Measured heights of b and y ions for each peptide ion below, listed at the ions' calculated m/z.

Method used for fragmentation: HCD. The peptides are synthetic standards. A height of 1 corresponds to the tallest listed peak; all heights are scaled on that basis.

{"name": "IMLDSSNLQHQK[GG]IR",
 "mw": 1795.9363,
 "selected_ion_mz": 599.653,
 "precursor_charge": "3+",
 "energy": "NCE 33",
 "mz_values": [175.119, 245.132, 288.203, 398.233, 518.804, 530.341, 575.826, 619.342, 658.399, 662.858, 720.371, 776.913, 795.458, 842.433, 923.517, 1036.601, 1150.644, 1237.676, 1324.708, 1439.735],
 "intensity_values": [0.20, 0.36, 0.09, 0.06, 0.06, 0.17, 0.08, 0.14, 0.34, 0.43, 0.62, 1.00, 0.57, 0.39, 0.39, 0.13, 0.06, 0.05, 0.04, 0.02],
 "annotation": ["y1", "b2", "y2", "y5 2+", "y7 2+", "y3", "y8 2+", "y9 2+", "y4", "y10 2+", "y11 2+", "y12 2+", "y5", "y13 2+", "y6", "y7", "y8", "y9", "y10", "y11"]}

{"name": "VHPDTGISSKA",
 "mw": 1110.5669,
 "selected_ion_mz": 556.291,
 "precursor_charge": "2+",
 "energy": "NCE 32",
 "mz_values": [218.150, 237.135, 305.182, 392.214, 438.227, 505.298, 506.757, 562.320, 607.283, 663.367, 720.367, 778.394, 807.400, 875.447, 894.432],
 "intensity_values": [0.04, 0.91, 0.02, 0.06, 0.04, 0.01, 0.14, 0.02, 0.01, 0.08, 0.03, 0.03, 0.01, 1.00, 0.02],
 "annotation": ["y2", "b2", "y3", "y4", "y9 2+", "y5", "y10 2+", "y6", "b6", "y7", "b7", "y8", "b8", "y9", "b9"]}

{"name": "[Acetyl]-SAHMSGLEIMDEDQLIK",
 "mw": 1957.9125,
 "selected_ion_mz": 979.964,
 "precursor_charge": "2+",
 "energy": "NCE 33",
 "mz_values": [147.113, 260.197, 338.146, 373.281, 469.186, 484.729, 501.340, 556.218, 613.240, 616.366, 726.324, 745.409, 855.367, 860.436, 879.924, 968.451, 991.477, 1099.491, 1104.561, 1214.518, 1233.603, 1343.561, 1346.687, 1403.709, 1458.588, 1490.741, 1586.646, 1621.781],
 "intensity_values": [0.12, 0.14, 1.00, 0.07, 0.30, 0.02, 0.11, 0.16, 0.13, 0.06, 0.13, 0.08, 0.22, 0.05, 0.03, 0.14, 0.07, 0.05, 0.05, 0.05, 0.05, 0.02, 0.02, 0.05, 0.04, 0.09, 0.03, 0.04],
 "annotation": ["y1", "y2", "b3", "y3", "b4", "b9 2+", "y4", "b5", "b6", "y5", "b7", "y6", "b8", "y7", "y15 2+", "b9", "y8", "b10", "y9", "b11", "y10", "b12", "y11", "y12", "b13", "y13", "b14", "y14"]}

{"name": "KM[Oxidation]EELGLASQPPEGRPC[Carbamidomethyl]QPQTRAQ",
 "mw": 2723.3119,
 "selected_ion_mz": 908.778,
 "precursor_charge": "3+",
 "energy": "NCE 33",
 "mz_values": [147.076, 218.114, 276.138, 324.157, 374.215, 405.180, 475.262, 534.223, 543.261, 647.307, 649.823, 700.374, 704.328, 762.870, 811.397, 817.412, 820.409, 875.426, 888.450, 918.942, 954.461, 975.482, 1011.003, 1039.513, 1085.516, 1096.055, 1103.540, 1160.577, 1225.098, 1254.110, 1298.638],
 "intensity_values": [0.04, 0.01, 0.09, 0.03, 0.02, 0.04, 0.02, 0.04, 0.02, 0.07, 0.33, 0.09, 0.04, 0.10, 1.00, 0.05, 0.02, 0.15, 0.20, 0.43, 0.59, 0.05, 0.20, 0.97, 0.11, 0.41, 0.04, 0.20, 0.30, 0.02, 0.05],
 "annotation": ["y1", "y2", "b2", "b5 2+", "y3", "b3", "y4", "b4", "y9 2+", "b5", "y11 2+", "y6", "b6", "y13 2+", "y14 2+", "b7", "b15 2+", "y15 2+", "b8", "y16 2+", "y17 2+", "b9", "y18 2+", "y19 2+", "y9", "y20 2+", "b10", "y21 2+", "y22 2+", "b22 2+", "y11"]}

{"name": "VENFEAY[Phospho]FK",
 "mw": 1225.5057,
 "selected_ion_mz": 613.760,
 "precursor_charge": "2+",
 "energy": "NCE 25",
 "mz_values": [147.113, 229.118, 294.181, 343.161, 442.683, 490.230, 499.705, 537.211, 564.226, 608.248, 619.272, 690.309, 737.291, 884.359, 933.339, 998.402, 1127.444],
 "intensity_values": [0.10, 0.61, 0.09, 0.24, 0.05, 0.06, 0.11, 0.16, 0.06, 0.41, 0.03, 0.01, 0.36, 0.35, 0.01, 1.00, 0.12],
 "annotation": ["y1", "b2", "y2", "b3", "y6 2+", "b4", "y7 2+", "y3", "y8 2+", "y4", "b5", "b6", "y5", "y6", "b7", "y7", "y8"]}

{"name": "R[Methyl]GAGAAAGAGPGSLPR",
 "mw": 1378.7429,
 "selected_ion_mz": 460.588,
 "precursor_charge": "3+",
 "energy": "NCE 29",
 "mz_values": [175.119, 249.643, 272.172, 285.161, 313.685, 342.195, 349.191, 377.701, 385.256, 427.241, 472.288, 498.278, 529.309, 569.315, 626.337, 683.383, 697.374, 754.395, 811.442],
 "intensity_values": [0.05, 0.03, 0.06, 0.18, 0.45, 0.12, 0.03, 0.02, 0.05, 0.09, 0.10, 0.40, 0.34, 0.14, 1.00, 0.40, 0.18, 0.31, 0.13],
 "annotation": ["y1", "b6 2+", "y2", "b7 2+", "y6 2+", "y7 2+", "b9 2+", "b10 2+", "y3", "b5", "y4", "b6", "y5", "b7", "b8", "y7", "b9", "b10", "y9"]}